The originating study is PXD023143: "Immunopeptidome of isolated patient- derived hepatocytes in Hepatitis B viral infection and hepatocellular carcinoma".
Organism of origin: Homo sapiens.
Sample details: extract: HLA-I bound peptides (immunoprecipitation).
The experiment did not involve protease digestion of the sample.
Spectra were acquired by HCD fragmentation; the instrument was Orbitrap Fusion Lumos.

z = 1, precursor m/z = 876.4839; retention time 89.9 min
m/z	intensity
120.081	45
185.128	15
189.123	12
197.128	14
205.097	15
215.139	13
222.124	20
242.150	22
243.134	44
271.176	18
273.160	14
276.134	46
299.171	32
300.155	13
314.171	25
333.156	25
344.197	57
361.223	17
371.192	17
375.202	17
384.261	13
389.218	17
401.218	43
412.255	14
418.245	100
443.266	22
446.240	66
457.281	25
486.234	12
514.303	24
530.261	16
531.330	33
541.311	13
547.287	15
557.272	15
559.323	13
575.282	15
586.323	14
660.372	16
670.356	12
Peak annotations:
y2 +AV: 189.123
b3 +IGQ: 299.171
b4 +F: 446.240
b5 +L: 559.323
y3-H2O: 300.155
b5-H2O: 541.311
b6-H2O: 670.356
a3: 271.176
a4: 418.245
a5: 531.330
internal LEA: 314.171
internal GQF: 333.156
internal QFL: 389.218
immonium F: 120.081
Possible peptides:
* IGQFLEAV [uncertain]
* GLFGALEAV [outside chance]